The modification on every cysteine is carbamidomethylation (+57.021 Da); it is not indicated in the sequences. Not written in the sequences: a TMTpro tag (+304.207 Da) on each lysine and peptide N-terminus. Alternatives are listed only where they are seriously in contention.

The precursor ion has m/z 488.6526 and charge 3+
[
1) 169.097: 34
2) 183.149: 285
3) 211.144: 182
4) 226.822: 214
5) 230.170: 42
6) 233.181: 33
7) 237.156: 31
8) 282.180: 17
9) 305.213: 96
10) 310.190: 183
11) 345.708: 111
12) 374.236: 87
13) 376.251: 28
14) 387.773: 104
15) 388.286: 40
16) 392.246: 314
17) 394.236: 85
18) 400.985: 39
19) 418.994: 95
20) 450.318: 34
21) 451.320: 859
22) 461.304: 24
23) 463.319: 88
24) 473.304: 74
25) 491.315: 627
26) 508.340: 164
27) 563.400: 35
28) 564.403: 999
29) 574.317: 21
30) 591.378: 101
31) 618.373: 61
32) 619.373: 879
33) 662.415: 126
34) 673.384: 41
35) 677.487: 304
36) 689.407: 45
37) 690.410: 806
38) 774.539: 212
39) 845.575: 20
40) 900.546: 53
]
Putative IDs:
1. SVQAPLLK | 0.99
PTMs: only the fixed ones
Calculated mass: 1462.9368 Da
Observed mass: 1462.936 Da
Fragment ions:
y1 +K: 451.320
y2 +L: 564.403
y3 +L: 677.487
y4 +P: 774.539
y4 2+: 387.773
y5 +A: 845.575
b1 +S: 392.246
b2 +V: 491.315
b3 +Q: 619.373
b4 +A: 690.410
b6 +PL: 900.546
b2-H2O: 473.304
b4-NH3: 673.384
a2: 463.319
a3: 591.378
a4: 662.415
internal AP: 169.097
internal PL-CO: 183.149
internal PL: 211.144
internal APL: 282.180
whole tag: 305.213

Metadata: Proteins were cut into peptides with trypsin. Measurements were performed with Orbitrap Fusion Lumos as the instrument.